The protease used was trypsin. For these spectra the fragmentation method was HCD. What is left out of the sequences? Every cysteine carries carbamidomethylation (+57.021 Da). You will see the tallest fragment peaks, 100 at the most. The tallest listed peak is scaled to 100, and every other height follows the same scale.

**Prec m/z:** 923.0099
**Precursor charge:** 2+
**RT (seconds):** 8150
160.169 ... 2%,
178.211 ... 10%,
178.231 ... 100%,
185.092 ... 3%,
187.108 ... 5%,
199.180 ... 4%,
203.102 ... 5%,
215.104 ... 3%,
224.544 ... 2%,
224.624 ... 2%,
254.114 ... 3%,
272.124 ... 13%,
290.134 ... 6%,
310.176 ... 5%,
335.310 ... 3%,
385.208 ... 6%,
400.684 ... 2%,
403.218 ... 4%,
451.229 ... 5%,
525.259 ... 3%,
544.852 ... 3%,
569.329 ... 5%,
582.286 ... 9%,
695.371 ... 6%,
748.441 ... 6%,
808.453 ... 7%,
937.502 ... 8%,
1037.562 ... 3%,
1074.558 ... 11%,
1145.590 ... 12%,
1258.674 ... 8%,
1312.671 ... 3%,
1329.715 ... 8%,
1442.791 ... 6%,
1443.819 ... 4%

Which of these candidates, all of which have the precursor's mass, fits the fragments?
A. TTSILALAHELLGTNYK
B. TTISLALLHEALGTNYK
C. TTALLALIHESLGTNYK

TTSILALAHELLGTNYK, candidate A. Ion types: b and y; matched: 14 for A, 10 for B and 5 for C.

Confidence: 99%
Peak identities:
ion	m/z
b(2)-H2O+	185.092
b(2)+	203.102
b(3)-H2O+	272.124
b(3)+	290.134
y(2)+	310.176
b(4)-H2O+	385.208
b(4)+	403.218
internal-LAHE	451.229
b(6)-H2O+	569.329
y(5)+	582.286
y(6)+	695.371
y(7)+	808.453
y(8)+	937.502
b(10)+	1037.562
y(9)+	1074.558
y(10)+	1145.590
y(11)+	1258.674
y(12)+	1329.715
y(13)+	1442.791